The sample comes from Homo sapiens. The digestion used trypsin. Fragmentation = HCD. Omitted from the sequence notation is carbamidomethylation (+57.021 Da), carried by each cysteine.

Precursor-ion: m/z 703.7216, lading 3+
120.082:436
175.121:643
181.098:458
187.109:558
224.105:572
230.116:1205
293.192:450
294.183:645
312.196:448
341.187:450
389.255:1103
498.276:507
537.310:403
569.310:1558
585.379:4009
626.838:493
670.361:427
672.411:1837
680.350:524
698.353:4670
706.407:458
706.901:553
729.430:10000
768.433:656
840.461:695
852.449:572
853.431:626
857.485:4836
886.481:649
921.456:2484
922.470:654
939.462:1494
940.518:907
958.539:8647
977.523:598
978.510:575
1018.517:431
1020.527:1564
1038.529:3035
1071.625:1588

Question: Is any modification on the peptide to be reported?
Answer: No reportable modification.

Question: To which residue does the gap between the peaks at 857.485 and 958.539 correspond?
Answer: Gap: 101.054 | Match: threonine (T) | Residue mass: 101.048

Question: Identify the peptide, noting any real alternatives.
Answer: PTLWAEPGSVITQGSPVTLR 0.99

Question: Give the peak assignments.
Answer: 175.121 [y1]; 181.098 [b2-H2O]; 187.109 [int(SV)]; 230.116 [int(TQ)]; 293.192 [y5++]; 294.183 [b3-H2O]; 312.196 [b3]; 341.187 [int(PGSV)]; 389.255 [y3]; 498.276 [b4]; 569.310 [b5]; 585.379 [y5]; 670.361 [a6]; 672.411 [y6]; 680.350 [b6-H2O]; 698.353 [b6]; 706.407 [y14++]; 729.430 [y7]; 840.461 [y8-NH3]; 857.485 [y8]; 921.456 [b9-H2O]; 939.462 [b9]; 940.518 [y9-H2O]; 958.539 [y9]; 1020.527 [b10-H2O]; 1038.529 [b10]; 1071.625 [y10]

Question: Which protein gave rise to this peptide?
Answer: Leukocyte immunoglobulin-like receptor subfamily A member 3 (LILRA3, Q8N6C8), residues 29 to 48 (other genes whose proteins hold it: 1).

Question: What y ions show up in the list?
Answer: y1, y3, y5, y6, y7, y8, y9, y10 and y14.

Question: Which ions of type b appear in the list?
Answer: b3, b4, b5, b6, b9 and b10.